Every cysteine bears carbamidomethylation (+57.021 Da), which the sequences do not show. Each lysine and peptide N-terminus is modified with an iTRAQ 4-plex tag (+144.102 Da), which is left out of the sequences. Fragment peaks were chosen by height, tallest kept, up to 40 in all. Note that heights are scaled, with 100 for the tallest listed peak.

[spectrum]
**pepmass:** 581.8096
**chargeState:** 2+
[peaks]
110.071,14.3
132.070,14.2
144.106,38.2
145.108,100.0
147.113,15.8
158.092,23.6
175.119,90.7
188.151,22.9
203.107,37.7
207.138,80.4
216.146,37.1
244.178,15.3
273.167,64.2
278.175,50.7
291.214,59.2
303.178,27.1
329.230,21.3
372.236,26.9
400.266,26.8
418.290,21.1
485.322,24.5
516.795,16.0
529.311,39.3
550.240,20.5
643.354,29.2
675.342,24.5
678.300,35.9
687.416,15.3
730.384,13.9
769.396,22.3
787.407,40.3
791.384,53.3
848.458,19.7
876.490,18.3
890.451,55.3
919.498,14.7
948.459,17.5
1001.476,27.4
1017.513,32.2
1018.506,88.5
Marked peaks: 175.119: y1+ +R | 550.240: y5+ | 678.300: y6+ +Q | 791.384: y7+ +L | 890.451: y8+ +V | 273.167: b1+ +Q | 372.236: b2+ +V | 485.322: b3+ +L | 158.092: y1-NH3+ | 145.108: whole tag
Candidates, best first:
* QVLQAGCSR (0.99)
Chemical formula: C44[13C]3H83N16[15N]O15S; Calculated monoisotopic mass: 1161.6046 Da; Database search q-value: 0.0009; Order not fixed by the main ion series: A5-S8

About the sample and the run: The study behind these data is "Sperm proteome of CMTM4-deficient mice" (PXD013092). The sample was obtained from Mus musculus. Protein digestion was performed with trypsin. Acquisition was done on Q Exactive.